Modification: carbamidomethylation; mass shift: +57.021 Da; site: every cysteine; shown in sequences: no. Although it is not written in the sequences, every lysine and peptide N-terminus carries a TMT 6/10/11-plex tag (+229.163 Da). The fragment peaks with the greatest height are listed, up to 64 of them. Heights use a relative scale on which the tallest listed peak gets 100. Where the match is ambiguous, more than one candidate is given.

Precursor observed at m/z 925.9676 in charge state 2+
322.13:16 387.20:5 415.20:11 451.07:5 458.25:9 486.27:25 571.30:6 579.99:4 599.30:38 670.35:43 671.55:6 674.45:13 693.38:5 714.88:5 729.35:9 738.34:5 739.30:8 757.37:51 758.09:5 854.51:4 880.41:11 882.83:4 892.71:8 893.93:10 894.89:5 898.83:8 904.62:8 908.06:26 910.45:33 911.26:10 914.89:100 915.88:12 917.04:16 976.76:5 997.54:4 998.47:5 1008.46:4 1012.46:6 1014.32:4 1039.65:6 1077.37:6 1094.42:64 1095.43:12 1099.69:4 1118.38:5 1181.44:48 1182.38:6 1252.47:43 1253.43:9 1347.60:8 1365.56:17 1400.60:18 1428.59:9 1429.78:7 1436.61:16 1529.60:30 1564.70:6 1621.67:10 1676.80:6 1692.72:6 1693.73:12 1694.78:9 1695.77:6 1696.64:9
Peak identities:
1094.42,y(9)
757.37,b(6)
1181.44,y(10)
1252.47,y(11)
670.35,b(5)
599.30,b(4)
1529.60,b(13)
486.27,b(3)
1400.60,b(12)
1365.56,y(12)
917.04,parent-H2O++
1436.61,y(13)
322.13,y(2)
674.45,y(12)-H2O++
1095.43,y(9) M+1
415.20,b(2)
729.35,a(6)
1253.43,y(11) M+1
458.25,a(3)
739.30,b(6)-H2O
1347.60,y(12)-H2O
1182.38,y(10) M+1
1564.70,y(14)
1676.80,b(14)
571.30,a(4)
671.55,b(5) M+1
1077.37,y(9)-NH3
998.47,b(9)
387.20,a(2)
451.07,y(3)
693.38,y(5)
854.51,b(7)
Rank 1: GQALASPGSCLEEFR
Reliability: 99%
Modifications: only the fixed ones; Molecular formula: C76[13C]4H128N21[15N]O26S; Mass error: +0.6 ppm; Intensity explained: 61%; Backbone bonds with an ion: 12 of 14; Stretches of unproven order: G8-S9, L11-E12

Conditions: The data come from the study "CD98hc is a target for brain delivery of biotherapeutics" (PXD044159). organism=Homo sapiens. The digesting enzyme was trypsin. Acquisition: CID on Orbitrap Fusion. Fragment tolerance: 0.5 m/z.